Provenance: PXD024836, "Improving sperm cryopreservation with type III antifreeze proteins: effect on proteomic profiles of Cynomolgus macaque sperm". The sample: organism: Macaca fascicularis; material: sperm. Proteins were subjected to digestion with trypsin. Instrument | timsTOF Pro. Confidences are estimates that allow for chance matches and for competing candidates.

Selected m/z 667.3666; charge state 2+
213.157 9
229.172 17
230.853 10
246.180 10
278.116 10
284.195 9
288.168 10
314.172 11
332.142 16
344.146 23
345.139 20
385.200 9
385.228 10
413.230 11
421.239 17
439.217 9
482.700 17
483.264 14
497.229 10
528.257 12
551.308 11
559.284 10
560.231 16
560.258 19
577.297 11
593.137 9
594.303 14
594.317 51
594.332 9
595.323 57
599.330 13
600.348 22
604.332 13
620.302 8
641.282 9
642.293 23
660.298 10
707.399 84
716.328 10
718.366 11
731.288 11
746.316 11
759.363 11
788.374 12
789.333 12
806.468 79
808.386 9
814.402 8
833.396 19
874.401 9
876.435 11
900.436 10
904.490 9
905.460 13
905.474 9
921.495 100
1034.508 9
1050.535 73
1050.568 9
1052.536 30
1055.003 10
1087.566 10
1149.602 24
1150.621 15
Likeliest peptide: ALVEDVINYAVK, 99%
Calculated monoisotopic mass: 1332.7289 Da
Matched intensity: 39%
Backbone bonds with an ion: 7 of 11
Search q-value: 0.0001
Termini: one end was not made by the enzyme
Peak identities: y2 246.180, b3 284.195, b4 413.230, b5 528.257, y5-NH3 577.297, y5 594.317, y6 707.399, y7 806.468, y8 921.495, y9 1050.535, y10 1149.602